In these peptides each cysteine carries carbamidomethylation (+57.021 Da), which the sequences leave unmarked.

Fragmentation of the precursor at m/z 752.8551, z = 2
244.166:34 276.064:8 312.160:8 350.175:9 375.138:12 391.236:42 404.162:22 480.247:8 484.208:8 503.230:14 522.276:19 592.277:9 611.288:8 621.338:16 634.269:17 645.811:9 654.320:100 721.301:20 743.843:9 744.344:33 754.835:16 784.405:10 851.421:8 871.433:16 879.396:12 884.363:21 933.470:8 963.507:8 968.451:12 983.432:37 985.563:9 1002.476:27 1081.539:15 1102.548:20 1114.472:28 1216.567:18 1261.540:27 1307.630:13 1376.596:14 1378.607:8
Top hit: KCDVMSYVMFPK
Estimated probability: 99%
Modified residues: only the fixed ones
Calculated monoisotopic mass: 1503.6924 Da
Precursor mass error: +2.1 ppm
Explained intensity: 59%
Bonds covered: 10 of 11
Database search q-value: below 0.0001
Precursor neutral mass: 1503.696 Da
Residues the ladder does not order: P11-K12
Interpreted peaks: 244.166 y2 | 276.064 int CD | 391.236 y3 | 404.162 b3 | 503.230 b4 | 522.276 y4 | 621.338 y5 | 634.269 b5 | 721.301 b6 | 743.843 prec-18(2+) | 744.344 prec-17(2+) | 784.405 y6 | 871.433 y7 | 884.363 b7 | 983.432 b8 | 1002.476 y8 | 1114.472 b9 | 1216.567 y10 | 1261.540 b10 | 1376.596 y11

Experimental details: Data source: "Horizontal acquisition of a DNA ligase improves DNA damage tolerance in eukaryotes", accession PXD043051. Sample species: Adineta vaga. The sample: material: whole animal soluble protein extract. Digestion protease: trypsin. Measurements were performed with timsTOF Pro as the instrument.